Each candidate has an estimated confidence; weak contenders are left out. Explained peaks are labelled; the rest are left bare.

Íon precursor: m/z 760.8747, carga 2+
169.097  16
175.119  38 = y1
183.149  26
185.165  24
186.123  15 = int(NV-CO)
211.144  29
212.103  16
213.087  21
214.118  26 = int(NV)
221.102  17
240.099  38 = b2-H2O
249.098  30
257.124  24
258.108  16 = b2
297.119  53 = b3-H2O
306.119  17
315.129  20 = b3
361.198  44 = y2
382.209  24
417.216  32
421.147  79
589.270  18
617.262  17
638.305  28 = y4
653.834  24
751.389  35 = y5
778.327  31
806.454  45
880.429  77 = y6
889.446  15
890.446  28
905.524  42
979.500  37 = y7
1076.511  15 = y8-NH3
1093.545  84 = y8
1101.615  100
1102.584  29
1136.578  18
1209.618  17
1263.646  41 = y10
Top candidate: EQGINVEIYNWR
Confidence in the match: 99%
Formula: C68H101N19O21 | Precursor error: -4.7 ppm | Bond coverage: 9 of 11 | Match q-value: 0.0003 | Observed mass: 1519.735 Da | Order not shown by the fragments: E1-Q2, Y9-N10

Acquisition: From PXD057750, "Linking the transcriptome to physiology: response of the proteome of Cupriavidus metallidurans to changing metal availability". Sample source (organism): Cupriavidus metallidurans CH34. Recorded for this sample: medium: Tris-buffered mineral salt medium with sodium gluconate. Proteins were digested with trypsin. Fragmentation: HCD; instrument: Orbitrap Exploris 480.